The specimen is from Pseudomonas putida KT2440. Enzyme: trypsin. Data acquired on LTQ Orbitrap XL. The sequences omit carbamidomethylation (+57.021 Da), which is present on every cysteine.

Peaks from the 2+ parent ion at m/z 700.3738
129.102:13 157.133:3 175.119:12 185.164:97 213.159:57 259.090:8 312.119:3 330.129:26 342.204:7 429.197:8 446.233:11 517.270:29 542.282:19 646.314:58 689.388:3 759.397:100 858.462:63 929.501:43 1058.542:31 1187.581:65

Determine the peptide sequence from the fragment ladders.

The precursor ion (m/z 700.3738, charge 2+) has a neutral mass of 1398.733 Da.

y series, C-terminal end first, starting from the mass of water plus a proton (19.018):
y1 175.119: +156.101 = R
y 446.233: +271.114 = a gap, perhaps D + R
y 517.270: +71.037 = A
y 646.314: +129.044 = E
y 759.397: +113.083 = L/I
y 858.462: +99.065 = V
y 929.501: +71.039 = A
y 1058.542: +129.041 = E
y 1187.581: +129.039 = E
Subtract the last y ion from the whole peptide (MH+): 212.16 = a gap, perhaps L/I + V

b ions in order from the N-terminus, measured from a proton (1.007):
b2 213.159: +212.152 = a gap, perhaps L/I + V
b3 342.204: +129.045 = E
b5 542.282: +200.078 = a gap, perhaps A + E

These steps get as far as [212.152 Da]EEAVLEA[271.114 Da]R, leaving the gaps open. Leu and Ile weigh the same, so both are written L.

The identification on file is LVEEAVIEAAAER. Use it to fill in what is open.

LV weighs 212.152, for the gap of 212.152.
AAE weighs 271.117, for the gap of 271.114.
Calculated mass 1398.735 Da; observed 1398.733 Da.

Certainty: near certain
Explained peaks: 759.397 y7; 185.164 a2; 1187.581 y11; 858.462 y8; 646.314 y6; 213.159 b2; 929.501 y9; 1058.542 y10; 517.270 y5; 330.129 int EEA; 542.282 b5; 175.119 y1; 446.233 y4; 429.197 int VEEA; 259.090 int EE; 342.204 b3; 312.119 int EEA-H2O